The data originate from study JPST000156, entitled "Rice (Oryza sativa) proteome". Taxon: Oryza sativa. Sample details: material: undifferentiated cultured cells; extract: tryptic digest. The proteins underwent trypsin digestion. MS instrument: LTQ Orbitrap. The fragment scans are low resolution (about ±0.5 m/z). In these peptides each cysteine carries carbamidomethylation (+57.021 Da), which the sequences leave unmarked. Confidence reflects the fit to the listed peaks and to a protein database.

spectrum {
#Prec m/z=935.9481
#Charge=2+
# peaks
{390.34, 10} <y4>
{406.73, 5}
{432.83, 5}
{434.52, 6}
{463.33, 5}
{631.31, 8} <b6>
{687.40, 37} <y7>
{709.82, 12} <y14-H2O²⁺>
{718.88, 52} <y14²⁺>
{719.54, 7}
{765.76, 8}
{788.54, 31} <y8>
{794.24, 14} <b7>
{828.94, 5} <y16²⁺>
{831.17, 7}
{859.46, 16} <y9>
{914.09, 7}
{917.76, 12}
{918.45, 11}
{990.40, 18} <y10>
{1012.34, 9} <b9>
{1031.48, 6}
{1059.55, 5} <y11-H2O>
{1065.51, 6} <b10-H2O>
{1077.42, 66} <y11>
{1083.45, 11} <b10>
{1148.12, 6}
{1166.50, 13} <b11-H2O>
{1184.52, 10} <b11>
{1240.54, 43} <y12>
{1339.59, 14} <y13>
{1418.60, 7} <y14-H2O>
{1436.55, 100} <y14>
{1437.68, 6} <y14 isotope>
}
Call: VDGYPVYSMATPTVDGAK
Estimated confidence: 0.99
Chemical formula: C83H127N19O28S
Calculated mass: 1869.8819 Da
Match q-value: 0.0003
Neutral mass: 1869.882 Da
Order not shown by the fragments: V1-D2, G3-Y4, P12-V14, D15-K18